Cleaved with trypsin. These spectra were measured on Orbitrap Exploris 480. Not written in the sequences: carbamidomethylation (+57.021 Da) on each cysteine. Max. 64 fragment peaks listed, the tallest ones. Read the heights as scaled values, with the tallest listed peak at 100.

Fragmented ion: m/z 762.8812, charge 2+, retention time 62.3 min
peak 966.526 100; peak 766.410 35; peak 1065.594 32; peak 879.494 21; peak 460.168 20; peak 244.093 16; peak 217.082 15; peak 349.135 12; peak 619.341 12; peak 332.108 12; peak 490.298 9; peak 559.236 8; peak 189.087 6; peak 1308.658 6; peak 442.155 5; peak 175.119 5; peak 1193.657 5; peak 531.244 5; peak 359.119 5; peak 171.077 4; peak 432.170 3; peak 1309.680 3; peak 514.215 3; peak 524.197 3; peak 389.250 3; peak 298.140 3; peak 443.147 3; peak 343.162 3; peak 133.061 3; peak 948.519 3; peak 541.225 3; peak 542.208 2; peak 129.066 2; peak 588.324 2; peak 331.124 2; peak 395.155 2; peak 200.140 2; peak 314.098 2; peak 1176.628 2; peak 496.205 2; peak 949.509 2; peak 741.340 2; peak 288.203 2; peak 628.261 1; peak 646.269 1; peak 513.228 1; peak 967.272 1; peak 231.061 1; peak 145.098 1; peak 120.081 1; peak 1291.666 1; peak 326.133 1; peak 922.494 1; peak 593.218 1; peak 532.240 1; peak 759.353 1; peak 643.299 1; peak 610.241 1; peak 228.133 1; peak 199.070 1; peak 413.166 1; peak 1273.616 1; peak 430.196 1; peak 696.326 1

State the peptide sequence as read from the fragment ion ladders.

The precursor sits at m/z 762.8812 with charge 2+, so the neutral mass is 1523.748 Da.

We read the y series from the C-terminus, starting from water plus a proton (19.018):
y1 175.119: +156.101 = R
y2 288.203: +113.084 = L/I
y3 389.250: +101.047 = T
y4 490.298: +101.048 = T
y5 619.341: +129.043 = E
y6 766.410: +147.069 = F
y7 879.494: +113.084 = L/I
y8 966.526: +87.032 = S
y9 1065.594: +99.068 = V
y10 1193.657: +128.063 = Q
From the last y ion to the whole peptide (MH+): 331.10 = a gap that this step does not resolve

b series from the N-terminal end, starting value H+ (1.007):
b2 217.082: +216.075 = a gap (could be D + T, or E + S, in either order)
b3 332.108: +115.026 = D
b4 460.168: +128.060 = Q
b5 559.236: +99.068 = V
b6 646.269: +87.033 = S
b7 759.353: +113.084 = L/I

Together the steps give [216.075]DQVSLFETTLR, with each open stretch written as its mass. Mass does not tell L from I, so L stands for either.

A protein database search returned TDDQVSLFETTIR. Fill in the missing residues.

216.075 Da is TD, whose residues add up to 216.075.
The whole peptide comes to 1523.747 Da, against 1523.748 measured.

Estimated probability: 99%
Peaks accounted for: 966.526 [y8]; 766.410 [y6]; 1065.594 [y9]; 879.494 [y7]; 460.168 [b4]; 244.093 [internal DQ]; 217.082 [b2]; 619.341 [y5]; 332.108 [b3]; 490.298 [y4]; 559.236 [b5]; 189.087 [a2]; 442.155 [b4-H2O]; 175.119 [y1]; 1193.657 [y10]; 531.244 [a5]; 359.119 [internal DDQ]; 432.170 [a4]; 389.250 [y3]; 343.162 [internal DQV]; 948.519 [y8-H2O]; 541.225 [b5-H2O]; 542.208 [b5-NH3]; 588.324 [y10-H2O²⁺]; 200.140 [internal QV-CO]; 314.098 [b3-H2O]; 1176.628 [y10-NH3]; 741.340 [b7-H2O]; 288.203 [y2]; 628.261 [b6-H2O]; 646.269 [b6]; 231.061 [internal DD]; 120.081 [imm F]; 759.353 [b7]; 228.133 [internal QV]; 199.070 [b2-H2O]; 430.196 [internal DQVS]